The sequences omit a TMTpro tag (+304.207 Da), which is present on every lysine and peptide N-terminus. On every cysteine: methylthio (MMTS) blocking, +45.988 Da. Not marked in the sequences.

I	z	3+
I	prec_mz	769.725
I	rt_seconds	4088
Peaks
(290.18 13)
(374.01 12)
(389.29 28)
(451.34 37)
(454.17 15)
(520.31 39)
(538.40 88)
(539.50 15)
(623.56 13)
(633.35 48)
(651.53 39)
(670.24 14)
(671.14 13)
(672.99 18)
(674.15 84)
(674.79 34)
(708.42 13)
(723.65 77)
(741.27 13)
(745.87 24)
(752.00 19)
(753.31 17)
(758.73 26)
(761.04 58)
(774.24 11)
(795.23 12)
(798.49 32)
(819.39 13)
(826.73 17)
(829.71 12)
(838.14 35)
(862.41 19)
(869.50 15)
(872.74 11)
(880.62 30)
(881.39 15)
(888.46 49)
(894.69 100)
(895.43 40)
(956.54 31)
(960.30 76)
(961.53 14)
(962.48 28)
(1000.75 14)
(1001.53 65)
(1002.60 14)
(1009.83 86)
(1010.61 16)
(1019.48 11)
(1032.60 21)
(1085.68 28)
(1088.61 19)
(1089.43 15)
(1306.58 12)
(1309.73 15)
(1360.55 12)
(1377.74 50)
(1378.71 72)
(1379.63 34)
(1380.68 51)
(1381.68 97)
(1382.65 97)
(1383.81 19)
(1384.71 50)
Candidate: EQAGEAEGAQAVTQLMVDR [0.90]
Mods: only the fixed ones | Elemental formula: C89[13C]7H160N26[15N]2O35S | Intensity explained: 36% | Backbone bonds with an ion: 9 of 18 | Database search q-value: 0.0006 | Neutral mass: 2306.153 Da
Matched peaks: 894.69 b15++, 1009.83 b17++, 674.15 b11++, 723.65 b12++, 960.30 b16++, 1001.53 b7-H2O, 633.35 y5 or b3, 520.31 y4, 838.14 y16++ or b14++, 389.29 y3, 1032.60 y9, 862.41 y7, 1002.60 b7-H2O M+1, 1000.75 b17-H2O++, 819.39 b5, 290.18 y2, 774.24 b13++, 1019.48 b7

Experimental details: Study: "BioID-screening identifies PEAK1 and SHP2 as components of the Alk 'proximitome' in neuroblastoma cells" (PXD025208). This one is from Homo sapiens. Sample conditions: strain: neuroblastoma cell line expressing inducible ALK-BirA*; material: cells; extract: streptavidin pull-down of biotinylated proteins. Proteolysis was carried out with trypsin. These are CID spectra acquired on Orbitrap Fusion Lumos. The fragment scans are low resolution (about ±0.5 m/z).